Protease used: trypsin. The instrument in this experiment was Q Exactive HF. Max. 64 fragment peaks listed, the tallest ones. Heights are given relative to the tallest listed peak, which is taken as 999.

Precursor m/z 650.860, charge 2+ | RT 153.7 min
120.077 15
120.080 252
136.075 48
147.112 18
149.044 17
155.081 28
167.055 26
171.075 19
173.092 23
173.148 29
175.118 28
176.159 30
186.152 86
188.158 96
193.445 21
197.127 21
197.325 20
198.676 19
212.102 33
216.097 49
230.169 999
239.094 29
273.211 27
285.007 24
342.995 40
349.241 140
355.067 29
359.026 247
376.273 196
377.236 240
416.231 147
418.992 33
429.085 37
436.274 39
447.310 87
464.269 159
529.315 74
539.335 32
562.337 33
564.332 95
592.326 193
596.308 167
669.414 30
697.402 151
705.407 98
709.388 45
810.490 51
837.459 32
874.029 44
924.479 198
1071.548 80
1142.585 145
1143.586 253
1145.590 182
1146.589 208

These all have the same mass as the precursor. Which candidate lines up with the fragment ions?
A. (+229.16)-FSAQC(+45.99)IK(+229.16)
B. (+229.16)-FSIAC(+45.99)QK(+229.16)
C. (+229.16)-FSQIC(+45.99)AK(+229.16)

C
How many b and y ions match? 5 for A, 5 for B and 9 for C.

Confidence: confident
Fragment annotation: 120.08 is Imm-F | 230.17 is tag ion | 349.24 is a1 | 376.27 is y1 | 377.24 is b1 | 436.27 is a2 | 447.31 is y2 | 464.27 is b2 | 564.33 is a3 | 592.33 is b3 | 596.31 is y3 | 705.41 is b4 | 709.39 is y4 | 924.48 is y6